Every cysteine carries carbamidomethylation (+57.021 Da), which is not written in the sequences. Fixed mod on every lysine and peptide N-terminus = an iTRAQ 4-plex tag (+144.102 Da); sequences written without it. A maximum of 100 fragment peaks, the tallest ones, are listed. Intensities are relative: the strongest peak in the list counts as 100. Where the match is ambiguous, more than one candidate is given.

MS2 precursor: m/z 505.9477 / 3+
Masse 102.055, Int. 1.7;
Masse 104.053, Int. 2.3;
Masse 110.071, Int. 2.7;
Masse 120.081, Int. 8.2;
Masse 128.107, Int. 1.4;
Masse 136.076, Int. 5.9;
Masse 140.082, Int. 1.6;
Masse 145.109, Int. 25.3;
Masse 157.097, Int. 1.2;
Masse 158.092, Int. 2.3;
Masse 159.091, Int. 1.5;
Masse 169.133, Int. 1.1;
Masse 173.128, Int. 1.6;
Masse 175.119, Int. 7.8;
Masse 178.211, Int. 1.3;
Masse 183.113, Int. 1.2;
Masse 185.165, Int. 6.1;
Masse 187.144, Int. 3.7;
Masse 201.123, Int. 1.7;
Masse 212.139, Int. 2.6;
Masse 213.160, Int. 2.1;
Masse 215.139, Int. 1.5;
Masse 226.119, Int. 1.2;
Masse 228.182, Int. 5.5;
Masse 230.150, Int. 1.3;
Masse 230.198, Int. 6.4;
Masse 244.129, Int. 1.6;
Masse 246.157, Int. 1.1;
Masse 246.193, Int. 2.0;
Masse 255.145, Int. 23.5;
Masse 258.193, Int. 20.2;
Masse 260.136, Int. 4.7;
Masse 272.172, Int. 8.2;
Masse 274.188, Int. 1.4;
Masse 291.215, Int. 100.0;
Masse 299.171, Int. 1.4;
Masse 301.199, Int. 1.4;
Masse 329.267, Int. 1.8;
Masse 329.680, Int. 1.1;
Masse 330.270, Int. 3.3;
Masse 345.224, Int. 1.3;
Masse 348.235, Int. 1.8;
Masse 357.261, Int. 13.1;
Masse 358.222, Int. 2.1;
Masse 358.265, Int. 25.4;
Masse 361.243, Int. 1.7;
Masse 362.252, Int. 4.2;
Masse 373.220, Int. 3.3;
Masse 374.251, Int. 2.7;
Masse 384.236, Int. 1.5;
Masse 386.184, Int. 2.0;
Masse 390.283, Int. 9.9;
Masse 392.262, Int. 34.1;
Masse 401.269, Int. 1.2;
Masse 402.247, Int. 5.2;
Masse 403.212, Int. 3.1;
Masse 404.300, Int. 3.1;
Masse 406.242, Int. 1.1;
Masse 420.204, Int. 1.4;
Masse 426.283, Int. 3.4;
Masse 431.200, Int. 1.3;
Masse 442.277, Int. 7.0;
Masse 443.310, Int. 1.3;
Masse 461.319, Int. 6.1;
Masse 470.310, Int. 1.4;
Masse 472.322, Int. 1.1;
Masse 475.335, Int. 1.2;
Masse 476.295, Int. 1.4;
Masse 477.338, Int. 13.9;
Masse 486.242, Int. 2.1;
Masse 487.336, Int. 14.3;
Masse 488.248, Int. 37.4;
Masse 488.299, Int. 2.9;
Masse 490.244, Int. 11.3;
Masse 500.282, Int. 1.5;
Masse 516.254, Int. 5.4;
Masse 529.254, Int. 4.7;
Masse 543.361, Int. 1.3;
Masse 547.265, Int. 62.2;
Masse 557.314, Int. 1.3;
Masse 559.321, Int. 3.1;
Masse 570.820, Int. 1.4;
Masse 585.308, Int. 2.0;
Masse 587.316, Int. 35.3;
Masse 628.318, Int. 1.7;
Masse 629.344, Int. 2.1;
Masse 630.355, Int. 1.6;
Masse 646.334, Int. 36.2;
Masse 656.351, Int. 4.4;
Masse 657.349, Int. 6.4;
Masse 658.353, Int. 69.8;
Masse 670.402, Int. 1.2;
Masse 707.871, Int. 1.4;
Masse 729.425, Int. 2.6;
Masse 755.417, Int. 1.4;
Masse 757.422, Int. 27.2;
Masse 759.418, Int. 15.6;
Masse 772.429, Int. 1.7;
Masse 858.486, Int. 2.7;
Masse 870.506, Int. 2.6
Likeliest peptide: DLDVAVLVGSMPR
Confidence: 0.99
Modifications: only the fixed ones | Elemental formula: C63[13C]3H114N17[15N]O20S | Monoisotopic mass: 1514.8248 Da | Precursor error: -2.4 ppm | Intensity explained: 52% | Bonds covered: 12 of 12 | Species: Mus musculus | Neutral mass: 1514.821 Da
Ions assigned: 104.053: immonium M; 145.109: cleaved tag; 157.097: int. VG; 158.092: y1-NH3; 175.119: y1; 185.165: int. VL-CO; 213.160: int. VL; 226.119: int. VGS-H2O; 244.129: int. VGS; 255.145: y2-NH3; 260.136: b1; 272.172: y2; 345.224: a2; 373.220: b2; 386.184: y3-NH3; 403.212: y3; 488.248: b3; 490.244: y4; 529.254: y5-H2O; 547.265: y5; 559.321: a4; 587.316: b4; 628.318: y6-H2O; 630.355: a5; 646.334: y6; 658.353: b5; 729.425: a6; 757.422: b6; 759.418: y7; 858.486: y8; 870.506: b7

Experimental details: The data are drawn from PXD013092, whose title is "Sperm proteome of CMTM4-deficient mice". Sample species: Mus musculus. Recorded for this sample: material: sperm; itraq mix: Cmtm4 knockout and wild type. The proteins were cleaved with trypsin. The measurements were made on Q Exactive.